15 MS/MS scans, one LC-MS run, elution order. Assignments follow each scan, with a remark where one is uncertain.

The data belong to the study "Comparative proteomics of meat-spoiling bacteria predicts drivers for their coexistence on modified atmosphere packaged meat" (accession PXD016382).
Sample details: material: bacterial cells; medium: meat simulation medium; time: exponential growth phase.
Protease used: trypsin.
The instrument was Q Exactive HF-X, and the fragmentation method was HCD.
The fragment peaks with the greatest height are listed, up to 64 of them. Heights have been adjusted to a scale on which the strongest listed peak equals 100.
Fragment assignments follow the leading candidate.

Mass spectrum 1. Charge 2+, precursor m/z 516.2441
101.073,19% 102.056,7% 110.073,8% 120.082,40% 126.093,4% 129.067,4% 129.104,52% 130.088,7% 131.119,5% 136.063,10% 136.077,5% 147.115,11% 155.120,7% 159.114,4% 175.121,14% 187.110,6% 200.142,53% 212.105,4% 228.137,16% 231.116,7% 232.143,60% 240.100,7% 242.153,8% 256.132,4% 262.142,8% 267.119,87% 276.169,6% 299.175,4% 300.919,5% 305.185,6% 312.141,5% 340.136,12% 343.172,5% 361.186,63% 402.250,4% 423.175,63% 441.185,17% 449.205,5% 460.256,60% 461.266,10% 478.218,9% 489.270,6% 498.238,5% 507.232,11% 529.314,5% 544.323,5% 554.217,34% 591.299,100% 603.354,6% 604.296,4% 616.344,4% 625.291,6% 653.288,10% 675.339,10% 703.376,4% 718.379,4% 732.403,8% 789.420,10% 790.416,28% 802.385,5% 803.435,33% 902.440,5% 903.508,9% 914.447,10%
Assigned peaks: none
Potential peptides: unidentified

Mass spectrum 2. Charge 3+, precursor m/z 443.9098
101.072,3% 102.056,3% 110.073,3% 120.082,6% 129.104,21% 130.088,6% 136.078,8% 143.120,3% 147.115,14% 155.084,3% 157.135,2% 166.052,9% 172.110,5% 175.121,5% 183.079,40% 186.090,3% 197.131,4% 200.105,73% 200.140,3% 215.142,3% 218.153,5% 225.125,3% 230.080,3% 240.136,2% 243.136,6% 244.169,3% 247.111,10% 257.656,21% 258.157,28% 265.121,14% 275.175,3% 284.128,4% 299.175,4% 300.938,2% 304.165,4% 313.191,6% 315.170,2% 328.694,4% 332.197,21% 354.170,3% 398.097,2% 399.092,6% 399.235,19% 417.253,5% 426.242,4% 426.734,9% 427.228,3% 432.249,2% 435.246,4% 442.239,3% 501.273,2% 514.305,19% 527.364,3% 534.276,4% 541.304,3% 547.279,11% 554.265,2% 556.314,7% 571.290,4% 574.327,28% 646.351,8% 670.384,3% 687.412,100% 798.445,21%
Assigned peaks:
- y1 +K, 147.115
- y2 +A, 218.153
- y4 +S[+27.9949]V, 432.249
- y5 +D, 547.279
- y6 +V, 646.351
- b2 +AN, 186.090
- b5 +KQE, 571.290
- y1-H2O, 129.104
- y1-NH3, 130.088
- y2-H2O, 200.140
- b5-NH3, 554.265
- immonium Q, 101.072
- immonium E, 102.056
Potential peptides:
1) ANKQELVDS[+27.9949]VAK (0.40)

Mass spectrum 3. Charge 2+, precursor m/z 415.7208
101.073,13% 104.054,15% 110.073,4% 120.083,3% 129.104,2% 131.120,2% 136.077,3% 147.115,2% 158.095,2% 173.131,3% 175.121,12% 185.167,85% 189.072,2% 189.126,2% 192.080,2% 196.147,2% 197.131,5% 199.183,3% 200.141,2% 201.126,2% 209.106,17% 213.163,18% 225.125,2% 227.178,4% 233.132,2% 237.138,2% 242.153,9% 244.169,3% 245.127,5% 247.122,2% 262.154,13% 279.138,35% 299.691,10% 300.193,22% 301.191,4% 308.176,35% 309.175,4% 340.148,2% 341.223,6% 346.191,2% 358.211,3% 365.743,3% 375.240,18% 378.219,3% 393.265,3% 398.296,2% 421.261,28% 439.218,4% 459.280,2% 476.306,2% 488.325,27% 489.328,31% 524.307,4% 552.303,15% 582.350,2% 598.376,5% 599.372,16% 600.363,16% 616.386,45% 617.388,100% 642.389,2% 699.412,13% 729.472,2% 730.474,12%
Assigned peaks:
- y2 +PY, 279.138
- b2 +AH, 209.106
- b3 +V, 308.176
- b4 +I, 421.261
- b5 +M, 552.303
- a4, 393.265
- a5, 524.307
- immonium M, 104.054
- immonium H, 110.073
- immonium Y, 136.077
Potential peptides:
1) AHVIMPY (0.75)

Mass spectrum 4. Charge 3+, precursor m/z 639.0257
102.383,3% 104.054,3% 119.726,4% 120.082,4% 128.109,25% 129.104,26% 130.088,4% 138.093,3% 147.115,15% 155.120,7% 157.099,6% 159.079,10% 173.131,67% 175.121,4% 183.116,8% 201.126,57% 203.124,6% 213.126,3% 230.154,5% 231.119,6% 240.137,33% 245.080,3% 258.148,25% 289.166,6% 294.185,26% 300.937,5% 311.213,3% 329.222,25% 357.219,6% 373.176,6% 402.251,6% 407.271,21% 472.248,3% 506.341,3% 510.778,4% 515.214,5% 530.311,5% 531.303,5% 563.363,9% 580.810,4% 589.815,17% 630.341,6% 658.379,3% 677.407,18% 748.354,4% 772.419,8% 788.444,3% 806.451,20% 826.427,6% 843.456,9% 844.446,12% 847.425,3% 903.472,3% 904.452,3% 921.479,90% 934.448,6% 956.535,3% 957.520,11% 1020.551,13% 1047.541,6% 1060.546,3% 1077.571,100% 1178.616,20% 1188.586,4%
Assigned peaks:
- y1 +R, 175.121
- y3 +GG, 289.166
- y4 +I, 402.251
- y5 +Q, 530.311
- y6 +Q, 658.379
- y7 +N, 772.419
- y8 +A, 843.456
- y9 +I, 956.535
- b5^2+, 258.148
- b9, 957.520
- b8-H2O, 826.427
- immonium M, 104.054
Potential peptides:
1) GDITKPTMIIANQQIGGR selected as M+2 (0.90)

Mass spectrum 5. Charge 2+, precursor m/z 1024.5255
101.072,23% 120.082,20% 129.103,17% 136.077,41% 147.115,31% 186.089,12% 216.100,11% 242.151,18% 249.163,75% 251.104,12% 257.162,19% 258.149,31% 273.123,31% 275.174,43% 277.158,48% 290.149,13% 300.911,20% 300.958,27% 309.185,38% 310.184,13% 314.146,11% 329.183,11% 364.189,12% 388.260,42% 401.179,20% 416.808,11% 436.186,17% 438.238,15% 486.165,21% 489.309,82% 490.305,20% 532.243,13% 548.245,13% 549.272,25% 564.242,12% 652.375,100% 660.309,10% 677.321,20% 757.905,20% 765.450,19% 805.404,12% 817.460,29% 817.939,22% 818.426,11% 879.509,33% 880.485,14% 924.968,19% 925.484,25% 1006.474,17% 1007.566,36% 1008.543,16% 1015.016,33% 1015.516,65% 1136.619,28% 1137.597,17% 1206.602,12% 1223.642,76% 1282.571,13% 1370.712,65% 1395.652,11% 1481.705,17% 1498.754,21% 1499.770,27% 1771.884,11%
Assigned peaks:
- y1 +K, 147.115
- y2 +Q, 275.174
- y3 +L, 388.260
- y4 +T, 489.309
- y5 +Y, 652.375
- y6 +I, 765.450
- y7 +N, 879.509
- y8 +Q, 1007.566
- y9 +E, 1136.619
- y10 +S, 1223.642
- y11 +F, 1370.712
- y12 +Q, 1498.754
- b2 +IY, 277.158
- b3 +S, 364.189
- b5 +GQ, 549.272
- b11, 1282.571
- b12 +I, 1395.652
- y1-H2O, 129.103
- y2-H2O, 257.162
- y2-NH3, 258.149
- y10-NH3, 1206.602
- y13-NH3^2+, 805.404
- b5-NH3, 532.243
- b6-NH3, 660.309
- a2, 249.163
- precursor-H2O^2+, 1015.016
- precursor-NH3^2+, 1015.516
- int GQ, 186.089
- int LQ, 242.151
- int YS, 251.104
- int SGQ, 273.123
- int YSGQ, 436.186
- immonium Q, 101.072
- immonium F, 120.082
- immonium Y, 136.077
- y12 isotope, 1499.770
Potential peptides:
1) IYSGQQFSEQNIYTLQK selected as M+1 (0.99)
Protein match: DUF6287 domain-containing protein (C122C_0206, A0A9Q3XSG1)

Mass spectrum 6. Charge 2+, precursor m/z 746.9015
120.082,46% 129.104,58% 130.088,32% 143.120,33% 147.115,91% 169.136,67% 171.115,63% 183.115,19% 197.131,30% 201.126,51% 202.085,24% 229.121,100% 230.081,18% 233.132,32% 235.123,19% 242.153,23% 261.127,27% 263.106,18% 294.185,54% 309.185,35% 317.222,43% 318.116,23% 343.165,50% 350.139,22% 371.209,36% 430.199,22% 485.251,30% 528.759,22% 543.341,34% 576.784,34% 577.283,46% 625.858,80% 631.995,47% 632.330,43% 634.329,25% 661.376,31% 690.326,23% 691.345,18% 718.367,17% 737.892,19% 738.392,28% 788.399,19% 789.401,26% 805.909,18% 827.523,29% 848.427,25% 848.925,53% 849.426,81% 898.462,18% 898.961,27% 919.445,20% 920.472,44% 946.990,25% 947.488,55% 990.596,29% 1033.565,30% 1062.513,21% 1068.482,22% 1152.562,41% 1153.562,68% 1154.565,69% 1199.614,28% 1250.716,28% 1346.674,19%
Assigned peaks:
- y1 +K, 147.115
- y2 +F, 294.185
- b3 +RVN[+0.9840], 371.209
- b4 +N, 485.251
- b11, 1199.614
- b12 +F, 1346.674
- y1-H2O, 129.104
- y1-NH3, 130.088
- precursor-H2O^2+, 737.892
- precursor-NH3^2+, 738.392
- immonium F, 120.082
Potential peptides:
1) RVN[+0.9840]NNEAISSLFK (0.55)

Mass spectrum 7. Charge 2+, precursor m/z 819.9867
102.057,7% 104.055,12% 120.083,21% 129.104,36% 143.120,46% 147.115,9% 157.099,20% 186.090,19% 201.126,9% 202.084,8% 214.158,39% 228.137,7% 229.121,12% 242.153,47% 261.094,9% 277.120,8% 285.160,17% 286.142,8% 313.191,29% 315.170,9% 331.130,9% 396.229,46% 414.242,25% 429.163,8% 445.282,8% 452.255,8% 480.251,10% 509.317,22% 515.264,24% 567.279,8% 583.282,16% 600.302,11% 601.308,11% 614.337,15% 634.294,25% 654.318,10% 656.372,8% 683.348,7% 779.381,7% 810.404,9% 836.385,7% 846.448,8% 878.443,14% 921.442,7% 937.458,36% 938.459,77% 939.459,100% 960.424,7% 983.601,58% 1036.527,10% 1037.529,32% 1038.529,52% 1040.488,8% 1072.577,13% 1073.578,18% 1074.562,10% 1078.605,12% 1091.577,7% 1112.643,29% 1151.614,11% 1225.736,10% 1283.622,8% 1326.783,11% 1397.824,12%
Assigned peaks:
- y1 +K, 147.115
- y4 +QAV, 445.282
- y10, 983.601
- y11 +E, 1112.643
- y12 +I, 1225.736
- y13 +T, 1326.783
- y14 +A, 1397.824
- b2 +[+57.0215]-LA, 242.153
- b3 +A, 313.191
- b4 +T, 414.242
- b6 +IE, 656.372
- y1-H2O, 129.104
- b4-H2O, 396.229
- b5-H2O, 509.317
- a1, 143.120
- a2, 214.158
- immonium E, 102.057
Potential peptides:
1) [+57.0215]-LAATIEPTAVAVQAVK (0.35)

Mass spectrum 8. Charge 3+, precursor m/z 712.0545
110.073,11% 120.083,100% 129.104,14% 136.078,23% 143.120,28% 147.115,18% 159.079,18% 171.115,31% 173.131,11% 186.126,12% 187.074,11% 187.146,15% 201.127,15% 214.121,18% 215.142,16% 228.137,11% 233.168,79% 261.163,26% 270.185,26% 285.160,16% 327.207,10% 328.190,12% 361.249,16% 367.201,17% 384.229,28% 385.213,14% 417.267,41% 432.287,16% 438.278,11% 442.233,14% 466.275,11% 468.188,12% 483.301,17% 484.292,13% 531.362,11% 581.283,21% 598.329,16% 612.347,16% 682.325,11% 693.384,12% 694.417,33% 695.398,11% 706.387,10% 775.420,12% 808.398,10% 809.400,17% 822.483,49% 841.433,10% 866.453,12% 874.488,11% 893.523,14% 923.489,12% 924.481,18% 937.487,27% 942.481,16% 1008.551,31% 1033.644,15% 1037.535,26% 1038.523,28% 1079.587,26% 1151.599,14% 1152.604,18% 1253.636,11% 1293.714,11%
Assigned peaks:
- y1 +K, 147.115
- y3 +TL, 361.249
- y4 +A, 432.287
- y5 +V, 531.362
- y6 +Y, 694.417
- y8 +GA, 822.483
- y9 +A, 893.523
- y10 +N[+0.9840], 1008.551
- y11 +A, 1079.587
- y13 +TI, 1293.714
- b2 +FL, 261.163
- b7, 841.433
- b8 +T, 942.481
- y1-H2O, 129.104
- y14-NH3^2+, 695.398
- a2, 233.168
- int VA-CO, 143.120
- int AN[+0.9840]-CO, 159.079
- int VA, 171.115
- int LS-CO, 173.131
- int AN[+0.9840], 187.074
- int IT-CO, 187.146
- int LS, 201.127
- int IT, 215.142
- int SNEH, 468.188
- immonium H, 110.073
- immonium F, 120.083
- immonium Y, 136.078
Potential peptides:
1) FLSNEHITIAN[+0.9840]AGAYVATLK (0.99)
Error: +14.5 ppm; Protein match: Glycine--tRNA ligase beta subunit (glyS, A0ABM9UZX7)

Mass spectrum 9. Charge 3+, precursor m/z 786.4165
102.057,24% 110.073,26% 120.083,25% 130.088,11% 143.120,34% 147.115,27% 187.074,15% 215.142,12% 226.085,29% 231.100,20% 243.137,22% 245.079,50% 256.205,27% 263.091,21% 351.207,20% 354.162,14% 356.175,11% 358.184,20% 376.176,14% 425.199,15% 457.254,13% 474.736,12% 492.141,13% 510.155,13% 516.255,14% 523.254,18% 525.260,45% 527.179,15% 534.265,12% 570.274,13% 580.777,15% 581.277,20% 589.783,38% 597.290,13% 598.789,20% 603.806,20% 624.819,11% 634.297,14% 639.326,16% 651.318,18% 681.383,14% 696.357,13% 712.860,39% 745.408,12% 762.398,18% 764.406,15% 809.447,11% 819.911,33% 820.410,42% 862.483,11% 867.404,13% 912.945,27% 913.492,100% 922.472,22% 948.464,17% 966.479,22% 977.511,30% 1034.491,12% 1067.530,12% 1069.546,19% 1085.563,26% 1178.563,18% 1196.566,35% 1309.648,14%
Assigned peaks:
- y7, 745.408
- y9 +PA, 913.492
- y9^2+, 457.254
- b5, 597.290
- b6 +V, 696.357
- b7 +L, 809.447
- b9 +FE, 1085.563
- int PLM[+15.9949], 358.184
- immonium E, 102.057
- immonium H, 110.073
- immonium F, 120.083
Potential peptides:
1) MTNHIVLFEPLM[+15.9949]PANTGNIAR selected as M+2 (0.80)

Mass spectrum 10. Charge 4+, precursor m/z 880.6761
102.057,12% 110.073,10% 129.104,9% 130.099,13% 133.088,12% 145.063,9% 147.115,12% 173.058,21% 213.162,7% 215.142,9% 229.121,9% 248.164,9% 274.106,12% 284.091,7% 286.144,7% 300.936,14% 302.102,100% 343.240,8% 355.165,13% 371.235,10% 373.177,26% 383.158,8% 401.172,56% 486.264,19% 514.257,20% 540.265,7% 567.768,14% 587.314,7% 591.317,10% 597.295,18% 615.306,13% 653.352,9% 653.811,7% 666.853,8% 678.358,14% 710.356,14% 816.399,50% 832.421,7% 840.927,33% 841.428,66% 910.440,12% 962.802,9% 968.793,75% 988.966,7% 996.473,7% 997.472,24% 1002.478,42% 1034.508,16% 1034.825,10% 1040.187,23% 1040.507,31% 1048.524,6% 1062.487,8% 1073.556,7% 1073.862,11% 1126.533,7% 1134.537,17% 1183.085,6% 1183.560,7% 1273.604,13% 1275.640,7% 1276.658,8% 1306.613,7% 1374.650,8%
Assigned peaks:
- y1 +K, 147.115
- y2 +T, 248.164
- y5 +NTQ, 591.317
- y8 +GFD, 910.440
- y9 +S, 997.472
- y10 +H, 1134.537
- y10^2+, 567.768
- y12 +TA, 1306.613
- y12^2+, 653.811
- y13^2+ +I, 710.356
- y15^2+ +PD, 816.399
- y18^2+ +TED, 988.966
- y19^2+ +F, 1062.487
- y20^2+ +Q, 1126.533
- y26^3+, 968.793
- y27^3+ +T, 1002.478
- y28^3+ +L, 1040.187
- b2 +N[+0.9840]G, 173.058
- b3 +E, 302.102
- b4 +V, 401.172
- b5 +L, 514.257
- b6 +T, 615.306
- y1-H2O, 129.104
- b3-H2O, 284.091
- b4-H2O, 383.158
- b6-H2O, 597.295
- b8-H2O, 841.428
- a2, 145.063
- a3, 274.106
- a4, 373.177
- a5, 486.264
- a6, 587.314
- int VL, 213.162
- int LT, 215.142
- int EV, 229.121
- int GEV, 286.144
- int PFTGH, 540.265
- int PFTGHI, 653.352
- immonium E, 102.057
- immonium H, 110.073
Potential peptides:
1) N[+0.9840]GEVLTPFTGHIQFTEDPDITAHSGFDNTQTK selected as M+1 (0.90)

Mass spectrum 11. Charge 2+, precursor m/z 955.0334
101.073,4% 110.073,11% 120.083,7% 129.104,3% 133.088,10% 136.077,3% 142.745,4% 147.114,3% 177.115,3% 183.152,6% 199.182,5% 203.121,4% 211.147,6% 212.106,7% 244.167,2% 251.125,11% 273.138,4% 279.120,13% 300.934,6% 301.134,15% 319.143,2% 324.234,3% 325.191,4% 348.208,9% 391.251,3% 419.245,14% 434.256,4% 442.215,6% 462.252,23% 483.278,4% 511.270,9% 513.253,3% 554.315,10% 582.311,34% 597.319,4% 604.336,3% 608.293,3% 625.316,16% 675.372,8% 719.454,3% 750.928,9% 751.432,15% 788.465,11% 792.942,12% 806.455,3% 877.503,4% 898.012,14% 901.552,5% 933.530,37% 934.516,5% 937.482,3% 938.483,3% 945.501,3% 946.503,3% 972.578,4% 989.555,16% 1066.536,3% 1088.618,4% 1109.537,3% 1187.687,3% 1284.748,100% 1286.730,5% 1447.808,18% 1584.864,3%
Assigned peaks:
- y9, 989.555
- y10 +V, 1088.618
- y11 +V, 1187.687
- y12 +P, 1284.748
- y13 +Y, 1447.808
- y14 +H, 1584.864
- y14^2+, 792.942
- y16^2+ +PI, 898.012
- b2 +[+43.0058]-AP, 212.106
- b3 +I, 325.191
- b4 +H, 462.252
- b5 +Y, 625.316
- a4, 434.256
- a5, 597.319
- int PI-CO, 183.152
- int PI, 211.147
- int HY-CO, 273.138
- int HY, 301.134
- int PIH, 348.208
- int PIHY, 511.270
- immonium H, 110.073
- immonium F, 120.083
- immonium Y, 136.077
Potential peptides:
1) [+43.0058]-APIHYPVVPSVVFTSPR (0.80)

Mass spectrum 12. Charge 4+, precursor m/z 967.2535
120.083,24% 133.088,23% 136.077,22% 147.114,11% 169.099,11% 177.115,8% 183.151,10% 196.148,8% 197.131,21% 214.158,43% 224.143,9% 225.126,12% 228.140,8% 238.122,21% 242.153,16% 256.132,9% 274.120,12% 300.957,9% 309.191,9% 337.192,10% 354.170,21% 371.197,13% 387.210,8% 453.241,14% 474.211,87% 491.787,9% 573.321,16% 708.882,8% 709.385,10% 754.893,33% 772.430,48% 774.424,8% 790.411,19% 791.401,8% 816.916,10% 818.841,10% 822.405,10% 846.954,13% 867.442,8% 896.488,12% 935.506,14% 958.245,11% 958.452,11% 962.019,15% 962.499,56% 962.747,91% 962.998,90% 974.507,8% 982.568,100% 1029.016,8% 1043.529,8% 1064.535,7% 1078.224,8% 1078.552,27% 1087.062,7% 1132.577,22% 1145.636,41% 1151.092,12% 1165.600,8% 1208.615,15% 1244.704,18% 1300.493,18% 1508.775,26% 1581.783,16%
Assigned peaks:
- y1 +K, 147.114
- y13, 1508.775
- y13^2+, 754.893
- y14^2+ +A, 790.411
- y15^2+ +L, 846.954
- y16^2+ +V, 896.488
- y19^2+ +SYM, 1087.062
- y21^2+ +GA, 1151.092
- y29^3+, 1078.224
- y30^3+ +Y, 1132.577
- y31^3+ +V, 1165.600
- y32^3+ +E, 1208.615
- b2 +QI, 242.153
- b3 +E, 371.197
- b12^2+, 709.385
- y19-NH3^2+, 1078.552
- b2-H2O, 224.143
- b2-NH3, 225.126
- b3-NH3, 354.170
- b4-NH3, 453.241
- b8-NH3, 974.507
- a2, 214.158
- precursor-H2O^4+, 962.499
- precursor-NH3^4+, 962.747
- int AP, 169.099
- immonium F, 120.083
- immonium Y, 136.077
- precursor-NH3^4+ isotope, 962.998
Potential peptides:
1) QIEVYTTRPDTLFGASYMVLAPEHQLVDEIATEK selected as M+1 (0.90)
Protein match: Leucine--tRNA ligase (leuS, A0ABP2AZG6)

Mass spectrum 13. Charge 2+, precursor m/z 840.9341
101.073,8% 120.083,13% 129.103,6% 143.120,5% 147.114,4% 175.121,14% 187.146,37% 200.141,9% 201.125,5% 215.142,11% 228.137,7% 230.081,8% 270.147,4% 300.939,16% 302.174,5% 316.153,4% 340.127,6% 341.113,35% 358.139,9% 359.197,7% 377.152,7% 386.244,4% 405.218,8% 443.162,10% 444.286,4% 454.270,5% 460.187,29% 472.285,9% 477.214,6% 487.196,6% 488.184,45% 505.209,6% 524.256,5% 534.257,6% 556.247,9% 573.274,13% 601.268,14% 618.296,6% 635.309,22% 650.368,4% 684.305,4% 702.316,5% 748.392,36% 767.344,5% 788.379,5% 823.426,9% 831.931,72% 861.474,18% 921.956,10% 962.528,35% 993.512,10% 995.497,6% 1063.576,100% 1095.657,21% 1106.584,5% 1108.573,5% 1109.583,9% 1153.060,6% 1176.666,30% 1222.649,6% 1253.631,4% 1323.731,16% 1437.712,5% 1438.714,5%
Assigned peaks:
- y1 +R, 175.121
- y3 +TE, 405.218
- y4 +E, 534.257
- y5 +T, 635.309
- y6 +L, 748.392
- y7 +I, 861.474
- y8 +T, 962.528
- y9 +T, 1063.576
- y10 +I, 1176.666
- y11 +F, 1323.731
- b3 +QN[+0.9840]N, 358.139
- b4 +F, 505.209
- b5 +I, 618.296
- b3-H2O, 340.127
- b3-NH3, 341.113
- b4-H2O, 487.196
- b4-NH3, 488.184
- b5-NH3, 601.268
- b6-NH3, 702.316
- a1, 101.073
- a4, 477.214
- precursor-H2O^2+, 831.931
- int IT-CO, 187.146
- int IT, 215.142
- int N[+0.9840]N, 230.081
- int N[+0.9840]NF, 377.152
- immonium F, 120.083
Potential peptides:
1) QN[+0.9840]NFITTILTETER (0.75)
2) QNN[+0.9840]FITTILTETER (0.25)
Localization is not certain.
Protein match: Holo-[acyl-carrier-protein] synthase (acpS, A0A9Q3SX91)

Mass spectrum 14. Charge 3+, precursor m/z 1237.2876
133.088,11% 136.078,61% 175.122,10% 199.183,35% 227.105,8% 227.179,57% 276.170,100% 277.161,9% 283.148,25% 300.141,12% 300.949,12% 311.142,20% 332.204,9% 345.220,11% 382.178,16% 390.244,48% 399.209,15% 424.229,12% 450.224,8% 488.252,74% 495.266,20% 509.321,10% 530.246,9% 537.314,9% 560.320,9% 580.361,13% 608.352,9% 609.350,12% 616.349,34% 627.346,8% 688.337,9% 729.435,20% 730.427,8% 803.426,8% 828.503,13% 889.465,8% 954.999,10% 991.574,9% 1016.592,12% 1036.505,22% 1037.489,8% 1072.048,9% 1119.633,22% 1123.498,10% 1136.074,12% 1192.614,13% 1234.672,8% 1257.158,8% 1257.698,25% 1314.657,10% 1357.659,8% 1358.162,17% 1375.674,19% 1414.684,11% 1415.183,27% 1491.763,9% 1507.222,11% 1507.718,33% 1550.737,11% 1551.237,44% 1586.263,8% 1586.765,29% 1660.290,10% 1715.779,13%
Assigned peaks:
- y1 +R, 175.122
- y2 +T, 276.170
- y4 +PD, 488.252
- y5 +K, 616.349
- y6 +I, 729.435
- y7 +V, 828.503
- y8 +Y, 991.574
- y10 +GA, 1119.633
- y10^2+, 560.320
- y11 +D, 1234.672
- y14^2+ +LQ[+0.9840]E, 803.426
- y16^2+ +TA, 889.465
- y18^2+ +YM, 1036.505
- y19^2+ +A, 1072.048
- y20^2+ +Q, 1136.074
- y21^2+ +I, 1192.614
- y23^2+ +DE, 1314.657
- y24^2+ +S, 1358.162
- y25^2+ +N, 1415.183
- y27^2+ +GQ, 1507.718
- y28^2+ +S, 1551.237
- y29^2+ +A, 1586.765
- y30^2+ +F, 1660.290
- b2 +LL, 227.179
- b3 +Y, 390.244
- b4 +F, 537.314
- b5 +A, 608.352
- a2, 199.183
- a4, 509.321
- a5, 580.361
- int LY, 277.161
- int YF-CO, 283.148
- int YF, 311.142
- int YFA, 382.178
- int LYF, 424.229
- int LYFA, 495.266
- immonium Y, 136.078
- b5 isotope, 609.350
Potential peptides:
1) LLYFASGQNSDEIQAYMTALQ[+0.9840]EDGAYVIKPDTR selected as M+1 (0.90)

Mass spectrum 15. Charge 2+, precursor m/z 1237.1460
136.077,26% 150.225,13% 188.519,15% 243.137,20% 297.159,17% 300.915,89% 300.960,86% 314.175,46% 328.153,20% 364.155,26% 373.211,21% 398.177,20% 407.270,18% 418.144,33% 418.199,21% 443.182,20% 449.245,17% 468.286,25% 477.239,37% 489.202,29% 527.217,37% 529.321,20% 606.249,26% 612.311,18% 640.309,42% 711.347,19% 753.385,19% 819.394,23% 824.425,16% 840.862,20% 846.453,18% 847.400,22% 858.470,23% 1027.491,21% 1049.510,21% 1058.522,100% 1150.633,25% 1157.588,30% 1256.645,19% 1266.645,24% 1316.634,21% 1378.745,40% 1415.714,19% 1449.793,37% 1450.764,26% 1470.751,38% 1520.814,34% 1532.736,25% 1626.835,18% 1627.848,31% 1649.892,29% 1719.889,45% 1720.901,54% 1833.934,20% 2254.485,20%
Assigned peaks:
- y3 +PEK, 373.211
- y4 +R, 529.321
- y9, 1150.633
- y11 +LD, 1378.745
- y12 +A, 1449.793
- y13 +A, 1520.814
- y14 +Q[+0.9840], 1649.892
- y15 +A, 1720.901
- b2 +IE, 243.137
- b3 +A, 314.175
- b4 +Y, 477.239
- b5 +Y, 640.309
- b6 +I, 753.385
- b7 +A, 824.425
- a4, 449.245
- a5, 612.311
- int EAY, 364.155
- int AYY, 398.177
- int EAYY, 527.217
- immonium Y, 136.077
Potential peptides:
1) IEAYYIAQ[+0.9840]AALDYTMILRPEK (0.40)